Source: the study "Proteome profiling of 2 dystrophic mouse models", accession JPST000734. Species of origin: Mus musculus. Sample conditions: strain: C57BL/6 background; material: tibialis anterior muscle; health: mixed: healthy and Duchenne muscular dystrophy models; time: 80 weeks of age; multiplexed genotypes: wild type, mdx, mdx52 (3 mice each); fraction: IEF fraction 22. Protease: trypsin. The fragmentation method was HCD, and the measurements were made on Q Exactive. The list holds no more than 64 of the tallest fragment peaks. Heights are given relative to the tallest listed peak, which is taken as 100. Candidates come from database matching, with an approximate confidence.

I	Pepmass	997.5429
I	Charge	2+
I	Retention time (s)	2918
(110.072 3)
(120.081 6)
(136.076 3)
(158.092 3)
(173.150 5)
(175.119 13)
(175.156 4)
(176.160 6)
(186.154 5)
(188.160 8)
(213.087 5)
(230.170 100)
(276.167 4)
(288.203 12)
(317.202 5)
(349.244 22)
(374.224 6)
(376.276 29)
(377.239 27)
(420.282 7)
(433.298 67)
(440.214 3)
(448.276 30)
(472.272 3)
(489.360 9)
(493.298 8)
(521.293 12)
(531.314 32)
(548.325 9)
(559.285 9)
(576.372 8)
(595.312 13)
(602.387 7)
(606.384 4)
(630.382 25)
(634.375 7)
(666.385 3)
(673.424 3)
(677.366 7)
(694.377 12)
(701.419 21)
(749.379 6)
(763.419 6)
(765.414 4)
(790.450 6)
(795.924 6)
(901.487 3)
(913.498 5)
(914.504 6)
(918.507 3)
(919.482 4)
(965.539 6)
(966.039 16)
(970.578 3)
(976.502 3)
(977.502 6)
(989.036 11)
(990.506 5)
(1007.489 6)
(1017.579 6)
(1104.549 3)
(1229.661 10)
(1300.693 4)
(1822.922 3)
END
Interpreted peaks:
* 376.276 = y1 +K[TMT6plex]
* 433.298 = y2 +G
* 548.325 = y3 +D
* 677.366 = y4 +E
* 790.450 = y5 +I
* 918.507 = y6 +Q
* 1017.579 = y7 +V
* 1229.661 = y9 +PD
* 1300.693 = y10 +A
* 377.239 = b1 +[TMT6plex]-F
* 448.276 = b2 +A
* 595.312 = b3 +M[Oxidation]
* 694.377 = b4 +V
* 765.414 = b5 +A
* 977.502 = b7 +PD
* 901.487 = y6-17
* 531.314 = b3-64
* 630.382 = b4-64
* 701.419 = b5-64
* 913.498 = b7-64
* 349.244 = a1
* 420.282 = a2
* 666.385 = a4
* 965.539 = prec-64^2+
* 213.087 = int PD
* 440.214 = int PDVQ
* 120.081 = imm(F)
* 230.170 = cleaved tag
* 914.504 = b7-64 iso1
Peptide candidates:
  [TMT6plex]-FAM[Oxidation]VAPDVQIEDGK[TMT6plex] (0.99)
Modifications: a TMT 6/10/11-plex tag on the N-terminus, oxidation on M3 and a TMT 6/10/11-plex tag on K14; Monoisotopic mass: 1993.0596 Da; Precursor mass error: +5.8 ppm; Share of listed intensity explained: 69%; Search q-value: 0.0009; Taxon: Mus musculus